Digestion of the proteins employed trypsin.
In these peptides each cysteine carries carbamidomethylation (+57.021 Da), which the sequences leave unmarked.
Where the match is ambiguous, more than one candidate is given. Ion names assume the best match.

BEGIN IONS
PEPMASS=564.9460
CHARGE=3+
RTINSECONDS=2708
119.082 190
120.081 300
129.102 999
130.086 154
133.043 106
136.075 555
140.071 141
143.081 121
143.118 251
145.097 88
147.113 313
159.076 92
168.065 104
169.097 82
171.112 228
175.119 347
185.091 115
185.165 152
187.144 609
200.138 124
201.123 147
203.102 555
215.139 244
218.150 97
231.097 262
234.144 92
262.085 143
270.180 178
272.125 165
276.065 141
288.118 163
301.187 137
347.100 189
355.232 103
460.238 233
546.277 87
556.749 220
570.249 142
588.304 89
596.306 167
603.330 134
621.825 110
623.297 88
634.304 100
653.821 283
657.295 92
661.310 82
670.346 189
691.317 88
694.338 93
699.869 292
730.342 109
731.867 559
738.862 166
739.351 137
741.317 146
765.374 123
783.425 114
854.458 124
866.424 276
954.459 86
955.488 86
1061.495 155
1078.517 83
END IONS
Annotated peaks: y13^2 (731.867); a2 (203.102); y1 (175.119); y13-CH4SO^2 (699.869); y11^2 (653.821); b2 (231.097); y10^2 (596.306); internal-GVD (272.125); b3 (288.118); y9-NH3 (1061.495); y11-CH4SO^2 (621.825); y9 (1078.517)
Best hit: TEGVDLSNDKM(+15.99)ALQR - strong
Formula: C68H117N21O27S | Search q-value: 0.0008 | Neutral mass: 1691.816 Da